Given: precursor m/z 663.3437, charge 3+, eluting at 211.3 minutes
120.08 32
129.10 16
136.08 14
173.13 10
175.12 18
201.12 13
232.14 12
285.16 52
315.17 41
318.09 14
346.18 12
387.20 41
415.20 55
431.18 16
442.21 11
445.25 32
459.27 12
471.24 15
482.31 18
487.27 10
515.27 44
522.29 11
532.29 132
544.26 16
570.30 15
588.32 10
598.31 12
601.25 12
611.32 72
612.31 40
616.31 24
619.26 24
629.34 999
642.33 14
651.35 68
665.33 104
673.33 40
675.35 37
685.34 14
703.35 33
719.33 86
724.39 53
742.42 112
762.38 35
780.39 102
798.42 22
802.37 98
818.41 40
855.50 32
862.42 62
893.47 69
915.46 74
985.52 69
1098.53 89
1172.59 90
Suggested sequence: GVQMVTSLSDDLLPSVNGR (confident)
Chemical formula: C83H142N24O30S | Theoretical neutral mass: 1987.0044 Da | Matched intensity: 59% | Protein match: Putative transmembrane protein (BN1205_097110, B6K8Z6) | Species: Toxoplasma gondii | Stretches of unproven order: G1-Q3, M4-V5, S9-D11
Explained peaks: 129.10 (a2) | 173.13 (int(VT-CO)) | 175.12 (y1) | 201.12 (int(VT)) | 232.14 (y2) | 285.16 (b3) | 315.17 (y6^2+) | 318.09 (int(SDD)) | 346.18 (y3) | 431.18 (int(LSDD)) | 445.25 (y4) | 487.27 (a5) | 515.27 (b5) | 532.29 (y5) | 588.32 (a6) | 598.31 (b6-H2O) | 611.32 (y6-H2O) | 612.31 (y6-NH3) | 616.31 (b6) | 629.34 (y6) | 685.34 (b7-H2O) | 703.35 (b7) | 742.42 (y7) | 798.42 (b8-H2O) | 855.50 (y8) | 1172.59 (y11)

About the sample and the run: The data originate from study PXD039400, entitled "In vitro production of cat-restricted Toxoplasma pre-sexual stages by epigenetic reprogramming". Species listed for the study: Homo sapiens and Toxoplasma gondii RH. For digestion, trypsin was used. Instrument for these spectra: Q Exactive HF.